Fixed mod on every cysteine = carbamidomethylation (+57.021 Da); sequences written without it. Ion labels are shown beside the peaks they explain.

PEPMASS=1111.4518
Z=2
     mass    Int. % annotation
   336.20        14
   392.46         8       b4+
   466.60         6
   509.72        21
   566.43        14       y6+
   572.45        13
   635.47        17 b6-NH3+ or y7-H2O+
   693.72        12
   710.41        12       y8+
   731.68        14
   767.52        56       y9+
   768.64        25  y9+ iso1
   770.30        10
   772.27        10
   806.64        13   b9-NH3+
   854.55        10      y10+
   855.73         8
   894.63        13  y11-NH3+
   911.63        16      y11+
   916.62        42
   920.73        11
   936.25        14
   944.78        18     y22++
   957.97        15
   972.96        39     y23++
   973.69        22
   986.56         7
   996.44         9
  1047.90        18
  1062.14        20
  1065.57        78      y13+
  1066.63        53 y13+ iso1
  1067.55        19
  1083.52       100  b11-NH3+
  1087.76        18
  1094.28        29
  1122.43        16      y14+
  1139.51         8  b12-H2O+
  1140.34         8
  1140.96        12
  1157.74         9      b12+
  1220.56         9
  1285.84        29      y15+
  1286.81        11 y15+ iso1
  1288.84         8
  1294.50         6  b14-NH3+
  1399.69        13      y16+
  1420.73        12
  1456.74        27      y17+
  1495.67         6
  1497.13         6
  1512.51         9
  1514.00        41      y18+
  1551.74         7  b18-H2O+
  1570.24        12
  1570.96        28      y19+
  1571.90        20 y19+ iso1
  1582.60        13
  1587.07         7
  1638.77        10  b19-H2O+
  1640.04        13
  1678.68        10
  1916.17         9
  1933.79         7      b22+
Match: NM(diox)GGPYGGGNYGPGGSGGSGGYGGR
Estimated confidence: 85%
Could also be: -
Elemental formula: C90H128N30O35S
Calculated mass: 2220.8879 Da
Neutral mass: 2220.889 Da
Residues whose order the peaks leave open: N1-M2, P5-Y6, P13-G14, G18-S19, G20-Y22, G23-R25

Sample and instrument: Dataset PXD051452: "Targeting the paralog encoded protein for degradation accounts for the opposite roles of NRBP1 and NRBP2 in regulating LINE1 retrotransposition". Sampled organism(s): Homo sapiens. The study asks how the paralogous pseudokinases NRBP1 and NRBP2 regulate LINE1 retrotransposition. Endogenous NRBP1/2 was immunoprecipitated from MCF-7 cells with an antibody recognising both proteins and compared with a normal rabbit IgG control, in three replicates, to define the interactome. Recorded for this sample: strain: MCF-7; material: cells; extract: immunoprecipitate, in-gel trypsin digest. Peptides were generated by digestion with trypsin. MS2 resolution: low (0.5 m/z tolerance).